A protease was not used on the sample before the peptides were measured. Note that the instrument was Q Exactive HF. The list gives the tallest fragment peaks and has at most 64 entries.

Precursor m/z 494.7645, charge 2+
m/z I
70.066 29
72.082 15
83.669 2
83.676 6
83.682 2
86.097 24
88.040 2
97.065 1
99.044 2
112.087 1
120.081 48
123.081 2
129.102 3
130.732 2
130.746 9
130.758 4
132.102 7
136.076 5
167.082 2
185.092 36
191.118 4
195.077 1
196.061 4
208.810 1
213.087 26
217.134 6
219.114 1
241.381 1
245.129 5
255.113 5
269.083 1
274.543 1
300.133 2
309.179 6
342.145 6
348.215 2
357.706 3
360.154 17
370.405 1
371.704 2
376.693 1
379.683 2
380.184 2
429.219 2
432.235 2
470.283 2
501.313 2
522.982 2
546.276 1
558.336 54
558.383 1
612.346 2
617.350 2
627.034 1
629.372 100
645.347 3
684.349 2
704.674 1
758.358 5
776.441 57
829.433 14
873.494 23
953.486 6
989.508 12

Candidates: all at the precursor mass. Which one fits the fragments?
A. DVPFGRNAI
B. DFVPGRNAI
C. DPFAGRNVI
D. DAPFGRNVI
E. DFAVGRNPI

DPFAGRNVI (C). Tally of matched b and y ions: 3 for A, 3 for B, 11 for C, 7 for D and 3 for E.

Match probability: 0.99
Matched peaks:
629.372 → y_6+
776.441 → y_7+
558.336 → y_5+
120.081 → immonium F
185.092 → a_2+
70.066 → immonium P
213.087 → b_2+
86.097 → immonium L/I
873.494 → y_8+
360.154 → b_3+
72.082 → immonium V
132.102 → y_1+
217.134 → internal-PF-CO
342.145 → b_3-H2O+
758.358 → b_7+
245.129 → internal-PF
191.118 → internal-FA-CO
88.040 → a_1+
429.219 → b_8++
432.235 → internal-FAGR
379.683 → b_7++
501.313 → y_4+
612.346 → y_6-NH3+
195.077 → b_2-H2O+
219.114 → internal-FA
112.087 → immonium R-NH3